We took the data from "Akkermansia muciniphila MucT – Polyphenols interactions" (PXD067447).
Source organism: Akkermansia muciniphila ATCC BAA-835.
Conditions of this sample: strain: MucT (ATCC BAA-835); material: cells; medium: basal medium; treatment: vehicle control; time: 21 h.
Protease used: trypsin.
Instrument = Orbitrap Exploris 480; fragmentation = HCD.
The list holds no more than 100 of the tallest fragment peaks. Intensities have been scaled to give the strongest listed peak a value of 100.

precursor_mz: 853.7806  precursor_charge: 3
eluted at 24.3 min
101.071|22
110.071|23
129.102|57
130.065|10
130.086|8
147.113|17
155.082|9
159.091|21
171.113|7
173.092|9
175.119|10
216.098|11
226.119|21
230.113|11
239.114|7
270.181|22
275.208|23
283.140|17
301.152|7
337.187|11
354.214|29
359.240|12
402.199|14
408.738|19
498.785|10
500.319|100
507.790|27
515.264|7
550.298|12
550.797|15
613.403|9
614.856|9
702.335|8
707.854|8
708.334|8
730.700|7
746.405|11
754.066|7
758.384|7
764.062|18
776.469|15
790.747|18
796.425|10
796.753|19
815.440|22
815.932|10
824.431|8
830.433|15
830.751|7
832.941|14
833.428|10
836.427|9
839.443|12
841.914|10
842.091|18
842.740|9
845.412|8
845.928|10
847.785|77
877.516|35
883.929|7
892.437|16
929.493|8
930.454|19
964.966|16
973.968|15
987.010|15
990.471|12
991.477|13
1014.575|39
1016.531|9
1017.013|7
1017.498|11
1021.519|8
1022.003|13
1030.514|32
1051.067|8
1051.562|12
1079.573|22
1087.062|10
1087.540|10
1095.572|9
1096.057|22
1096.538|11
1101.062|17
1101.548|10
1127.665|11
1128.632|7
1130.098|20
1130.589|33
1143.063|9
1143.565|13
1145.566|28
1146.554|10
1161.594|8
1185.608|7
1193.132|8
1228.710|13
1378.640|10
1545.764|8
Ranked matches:
#1 ATQTGKDLDSQWTIHTYIPQKK (confident)
Mods: none | Bond coverage: 17 of 21 | Observed mass: 2558.320 Da | Order not fixed by the main ion series: A1-T2, L8-D9, Q11-W12, P19-Q20
Peak identities:
- 101.071: Q immonium
- 110.071: H immonium
- 129.102: y1-H2O
- 130.086: y1-NH3
- 147.113: y1
- 155.082: b2-H2O
- 159.091: W immonium
- 173.092: b2
- 216.098: internal-SQ
- 226.119: internal-PQ
- 230.113: internal-TQ
- 239.114: internal-HT
- 275.208: y2
- 283.140: b3-H2O
- 301.152: b3
- 354.214: internal-PQK
- 402.199: b4
- 498.785: y8-H2O(2+)
- 500.319: y4
- 507.790: y8(2+)
- 515.264: internal-IHTY
- 613.403: y5
- 614.856: y10(2+)
- 702.335: b7
- 708.334: b13-NH3(2+)
- 776.469: y6
- 841.914: b15(2+)
- 847.785: prec-H2O(3+)
- 877.516: y7
- 883.929: b16-NH3(2+)
- 892.437: b16(2+)
- 929.493: y15(2+)
- 930.454: b9
- 964.966: b17-H2O(2+)
- 973.968: b17(2+)
- 987.010: y16(2+)
- 1014.575: y8
- 1017.498: b10
- 1021.519: b18-H2O(2+)
- 1022.003: b18-NH3(2+)
- 1030.514: b18(2+)
- 1051.067: y17(2+)
- 1051.562: y17(2+)+i
- 1079.573: y18(2+)
- 1127.665: y9
- 1130.098: y19(2+)
- 1143.063: b20(2+)
- 1143.565: b20(2+)+i
- 1185.608: y20-NH3(2+)
- 1228.710: y10
- 1545.764: b14